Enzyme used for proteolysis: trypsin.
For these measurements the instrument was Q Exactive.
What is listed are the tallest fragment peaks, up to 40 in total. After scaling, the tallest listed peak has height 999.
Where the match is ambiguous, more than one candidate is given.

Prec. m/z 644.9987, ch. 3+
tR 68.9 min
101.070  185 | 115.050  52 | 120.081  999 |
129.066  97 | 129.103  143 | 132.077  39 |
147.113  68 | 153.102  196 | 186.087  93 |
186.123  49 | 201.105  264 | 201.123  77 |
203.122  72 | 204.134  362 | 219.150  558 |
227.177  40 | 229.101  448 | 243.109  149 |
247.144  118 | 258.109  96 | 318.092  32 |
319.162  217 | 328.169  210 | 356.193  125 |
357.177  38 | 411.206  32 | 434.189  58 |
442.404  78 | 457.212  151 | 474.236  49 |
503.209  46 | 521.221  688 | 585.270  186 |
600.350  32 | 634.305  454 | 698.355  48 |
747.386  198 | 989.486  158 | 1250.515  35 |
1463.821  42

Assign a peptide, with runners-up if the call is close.
FVPMVEQLGGQLISDDGK (99%)

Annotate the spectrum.
120.081 = immonium F | 521.221 = y5 | 219.150 = a2 | 634.305 = y6 | 229.101 = internal PM | 204.134 = y2 | 201.105 = internal PM-CO | 319.162 = y3 | 328.169 = internal VPM | 747.386 = y7 | 585.270 = internal PMVEQ | 101.070 = immonium Q | 989.486 = y10 | 457.212 = internal PMVE | 243.109 = internal GGQ | 129.103 = y1-H2O | 356.193 = internal QLGG | 247.144 = b2 | 258.109 = internal EQ | 186.087 = internal GQ | 201.123 = internal IS | 147.113 = y1 | 434.189 = y4 | 115.050 = internal GG | 186.123 = y2-H2O | 698.355 = internal PMVEQL | 503.209 = y5-H2O | 227.177 = internal LI | 357.177 = internal VEQ | 318.092 = internal SDD

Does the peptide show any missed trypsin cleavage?
No missed cleavages.

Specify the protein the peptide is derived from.
ABC transporter substrate-binding protein (HMPREF9195_00521, A0AA87NSU5, Treponema medium), residues 208 to 225.

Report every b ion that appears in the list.
b2.

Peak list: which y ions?
y1, y2, y3, y4, y5, y6, y7 and y10.